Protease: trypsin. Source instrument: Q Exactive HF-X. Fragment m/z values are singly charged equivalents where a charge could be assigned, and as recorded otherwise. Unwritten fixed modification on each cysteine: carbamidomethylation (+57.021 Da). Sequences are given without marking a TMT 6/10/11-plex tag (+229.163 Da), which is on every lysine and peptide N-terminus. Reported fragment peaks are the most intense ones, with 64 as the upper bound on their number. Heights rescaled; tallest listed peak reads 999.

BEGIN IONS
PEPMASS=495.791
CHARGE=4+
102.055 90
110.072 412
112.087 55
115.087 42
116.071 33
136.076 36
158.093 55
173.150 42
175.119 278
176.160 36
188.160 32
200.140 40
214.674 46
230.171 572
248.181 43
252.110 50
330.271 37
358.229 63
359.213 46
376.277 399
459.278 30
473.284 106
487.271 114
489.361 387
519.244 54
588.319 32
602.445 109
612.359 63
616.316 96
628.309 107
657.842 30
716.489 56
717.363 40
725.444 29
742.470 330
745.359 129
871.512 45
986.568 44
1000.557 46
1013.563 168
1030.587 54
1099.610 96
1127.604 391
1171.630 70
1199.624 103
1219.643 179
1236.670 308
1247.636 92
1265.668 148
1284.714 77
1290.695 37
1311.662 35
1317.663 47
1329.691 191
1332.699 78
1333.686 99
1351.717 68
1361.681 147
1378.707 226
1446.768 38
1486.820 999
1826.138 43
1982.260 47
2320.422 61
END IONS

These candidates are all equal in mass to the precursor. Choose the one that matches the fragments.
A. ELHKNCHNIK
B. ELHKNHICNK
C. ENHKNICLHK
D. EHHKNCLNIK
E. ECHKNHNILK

It is E, ECHKNHNILK. Series b and y, matched ions: 3 for A, 2 for B, 3 for C, 4 for D and 9 for E.

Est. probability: 99%
Fragment annotation: 376.277 = y1+; 489.361 = y2+; 602.445 = y3+; 716.489 = y4+; 359.213 = b1+; 519.244 = b2+; 1013.563 = b4+; 1127.604 = b5+; 1378.707 = b7+; 1247.636 = b6-NH3+; 1361.681 = b7-NH3+; 628.309 = a3+; 1099.610 = a5+; 102.055 = E immonium; 110.072 = H immonium; 230.171 = whole tag